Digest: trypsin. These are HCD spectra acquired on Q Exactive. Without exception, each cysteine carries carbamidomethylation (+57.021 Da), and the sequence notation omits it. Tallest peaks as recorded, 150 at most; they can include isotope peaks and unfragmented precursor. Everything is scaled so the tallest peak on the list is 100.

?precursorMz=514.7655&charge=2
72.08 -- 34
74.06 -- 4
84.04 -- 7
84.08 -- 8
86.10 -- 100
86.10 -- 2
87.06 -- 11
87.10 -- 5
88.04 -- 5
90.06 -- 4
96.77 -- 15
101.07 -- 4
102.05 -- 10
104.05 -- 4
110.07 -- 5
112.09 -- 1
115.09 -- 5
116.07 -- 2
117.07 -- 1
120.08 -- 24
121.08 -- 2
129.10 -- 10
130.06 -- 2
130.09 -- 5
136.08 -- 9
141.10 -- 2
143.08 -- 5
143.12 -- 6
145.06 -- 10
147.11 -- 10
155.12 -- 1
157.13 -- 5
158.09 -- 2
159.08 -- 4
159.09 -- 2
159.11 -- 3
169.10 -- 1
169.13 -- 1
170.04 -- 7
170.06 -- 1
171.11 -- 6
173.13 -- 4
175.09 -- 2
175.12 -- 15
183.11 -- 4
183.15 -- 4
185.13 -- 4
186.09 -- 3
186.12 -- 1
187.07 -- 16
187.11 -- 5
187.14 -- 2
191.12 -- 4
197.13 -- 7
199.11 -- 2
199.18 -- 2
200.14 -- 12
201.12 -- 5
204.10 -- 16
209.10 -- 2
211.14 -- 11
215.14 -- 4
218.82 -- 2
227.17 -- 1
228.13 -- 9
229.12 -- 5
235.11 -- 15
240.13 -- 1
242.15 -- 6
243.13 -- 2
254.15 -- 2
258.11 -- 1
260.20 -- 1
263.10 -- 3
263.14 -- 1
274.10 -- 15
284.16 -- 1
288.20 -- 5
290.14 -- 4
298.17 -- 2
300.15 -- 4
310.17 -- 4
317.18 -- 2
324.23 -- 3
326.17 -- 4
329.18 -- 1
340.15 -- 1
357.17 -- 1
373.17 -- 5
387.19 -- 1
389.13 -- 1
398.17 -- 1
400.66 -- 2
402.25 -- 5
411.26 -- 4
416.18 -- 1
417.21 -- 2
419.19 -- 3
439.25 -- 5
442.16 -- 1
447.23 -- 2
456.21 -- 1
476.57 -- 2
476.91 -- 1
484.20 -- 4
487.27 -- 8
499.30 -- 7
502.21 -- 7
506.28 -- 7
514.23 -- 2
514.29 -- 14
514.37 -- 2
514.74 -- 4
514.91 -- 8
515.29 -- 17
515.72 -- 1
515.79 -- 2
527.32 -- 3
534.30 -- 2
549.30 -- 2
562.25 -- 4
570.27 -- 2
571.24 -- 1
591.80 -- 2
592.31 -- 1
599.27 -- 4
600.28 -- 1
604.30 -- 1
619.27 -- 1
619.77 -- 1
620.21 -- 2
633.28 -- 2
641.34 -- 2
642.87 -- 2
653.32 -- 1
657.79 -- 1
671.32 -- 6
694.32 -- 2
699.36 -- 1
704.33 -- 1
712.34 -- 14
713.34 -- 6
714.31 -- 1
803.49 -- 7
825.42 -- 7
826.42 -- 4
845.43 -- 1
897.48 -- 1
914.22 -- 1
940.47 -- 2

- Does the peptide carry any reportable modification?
  No, none.

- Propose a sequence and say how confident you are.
  SGELDPLLNA (prob. 99%)

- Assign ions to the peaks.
  * 84.04 = imm. E-H2O
* 86.10 = imm. L/I
* 87.06 = imm. N
* 87.10 = imm. L/I isotope
* 88.04 = imm. D
* 90.06 = y1
* 102.05 = imm. E
* 117.07 = a2
* 145.06 = b2
* 186.09 = y2-H2O
* 187.07 = y2-NH3
* 204.10 = y2
* 274.10 = b3
* 300.15 = y3-NH3
* 317.18 = y3
* 324.23 = internal-PLL
* 326.17 = internal-LDP
* 387.19 = b4
* 439.25 = internal-LDPL
* 484.20 = b5-H2O
* 502.21 = b5
* 527.32 = y5
* 599.27 = b6
* 712.34 = b7
* 713.34 = b7 isotope
* 825.42 = b8
* 826.42 = b8 isotope

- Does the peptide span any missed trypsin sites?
  Count: 0.